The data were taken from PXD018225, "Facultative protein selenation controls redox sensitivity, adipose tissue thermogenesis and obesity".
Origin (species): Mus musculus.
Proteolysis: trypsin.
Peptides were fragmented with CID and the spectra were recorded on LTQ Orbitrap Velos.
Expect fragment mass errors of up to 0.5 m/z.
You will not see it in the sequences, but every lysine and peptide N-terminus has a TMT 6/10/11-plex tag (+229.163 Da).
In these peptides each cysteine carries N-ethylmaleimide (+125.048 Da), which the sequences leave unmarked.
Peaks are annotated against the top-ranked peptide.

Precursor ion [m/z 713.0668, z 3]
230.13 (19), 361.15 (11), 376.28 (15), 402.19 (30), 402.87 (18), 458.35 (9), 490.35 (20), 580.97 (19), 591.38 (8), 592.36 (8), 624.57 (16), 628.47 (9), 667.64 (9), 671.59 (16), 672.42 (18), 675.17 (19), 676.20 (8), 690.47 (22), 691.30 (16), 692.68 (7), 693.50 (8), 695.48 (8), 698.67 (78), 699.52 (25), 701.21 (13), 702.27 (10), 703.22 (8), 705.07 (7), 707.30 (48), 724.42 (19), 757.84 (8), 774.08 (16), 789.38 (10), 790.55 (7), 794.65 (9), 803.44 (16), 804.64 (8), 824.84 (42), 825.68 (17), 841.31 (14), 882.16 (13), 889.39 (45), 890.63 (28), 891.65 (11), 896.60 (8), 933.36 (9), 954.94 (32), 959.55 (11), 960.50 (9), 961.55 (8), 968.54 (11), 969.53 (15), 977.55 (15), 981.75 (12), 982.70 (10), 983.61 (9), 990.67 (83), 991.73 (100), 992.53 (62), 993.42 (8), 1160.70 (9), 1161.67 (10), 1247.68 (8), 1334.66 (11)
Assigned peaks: 376.28 y1 +K, 1160.70 y8, 580.97 y8^2, 1247.68 y9 +S, 624.57 y9^2, 675.17 y10^2 +T, 724.42 y11^2 +V, 774.08 y12^2 +V, 824.84 y13^2 +T, 889.39 y14^2 +E, 361.15 b1 +M, 490.35 b2 +E, 591.38 b3 +T, 690.47 b4 +V, 789.38 b5 +V, 977.55 b7 +TS, 1334.66 b10 +PME, 628.47 y3-NH3, 672.42 b4-H2O, 959.55 b7-H2O, 794.65 b13-H2O^2, 803.44 y5 or b13^2, 707.30 prec-H2O^3
Proposed sequence: METVVTSPMEGTIRK - 99%
Theoretical neutral mass: 2136.1688 Da
Order not shown by the fragments: P8-E10, G11-R14